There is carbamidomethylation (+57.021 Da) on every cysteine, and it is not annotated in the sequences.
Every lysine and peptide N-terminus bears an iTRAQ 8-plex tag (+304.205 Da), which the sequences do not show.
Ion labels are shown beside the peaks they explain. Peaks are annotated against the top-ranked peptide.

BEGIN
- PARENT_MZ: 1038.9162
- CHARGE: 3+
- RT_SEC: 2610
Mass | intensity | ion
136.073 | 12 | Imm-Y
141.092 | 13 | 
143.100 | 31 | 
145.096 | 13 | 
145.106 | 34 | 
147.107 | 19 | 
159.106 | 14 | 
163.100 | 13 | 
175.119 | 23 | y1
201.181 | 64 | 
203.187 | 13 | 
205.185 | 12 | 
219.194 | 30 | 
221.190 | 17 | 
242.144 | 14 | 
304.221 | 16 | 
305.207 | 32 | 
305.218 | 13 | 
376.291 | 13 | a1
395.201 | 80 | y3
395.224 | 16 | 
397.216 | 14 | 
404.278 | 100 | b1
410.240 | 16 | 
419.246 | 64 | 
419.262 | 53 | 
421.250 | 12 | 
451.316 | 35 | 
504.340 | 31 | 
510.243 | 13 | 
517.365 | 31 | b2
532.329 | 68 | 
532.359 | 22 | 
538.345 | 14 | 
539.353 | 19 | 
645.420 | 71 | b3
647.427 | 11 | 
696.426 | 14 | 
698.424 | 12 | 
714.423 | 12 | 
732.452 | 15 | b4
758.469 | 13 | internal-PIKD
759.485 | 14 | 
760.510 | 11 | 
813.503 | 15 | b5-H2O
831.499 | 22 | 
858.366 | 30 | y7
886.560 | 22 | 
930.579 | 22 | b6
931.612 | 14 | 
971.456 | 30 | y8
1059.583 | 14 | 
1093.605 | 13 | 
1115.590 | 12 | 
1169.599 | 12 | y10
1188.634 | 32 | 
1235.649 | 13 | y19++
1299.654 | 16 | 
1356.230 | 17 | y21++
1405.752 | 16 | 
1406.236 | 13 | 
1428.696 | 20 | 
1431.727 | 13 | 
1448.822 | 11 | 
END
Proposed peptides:
#1 VLQSVVPIKDEEVVLGQYDGYR | strong
PTMs: only the fixed ones
Elemental formula: C127[13C]14H228N34[15N]2O42
Monoisotopic mass: 3113.7222 Da
Matched intensity: 33%
Backbone bonds with an ion: 10 of 21

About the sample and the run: The sample was obtained from Arachis hypogaea. Conditions of this sample: run type: fraction series; material: shell; extract: high-pH reversed-phase peptide fraction; itraq channels: mixed treatment conditions. Proteolysis was carried out with trypsin. MS/MS acquired on TripleTOF 5600.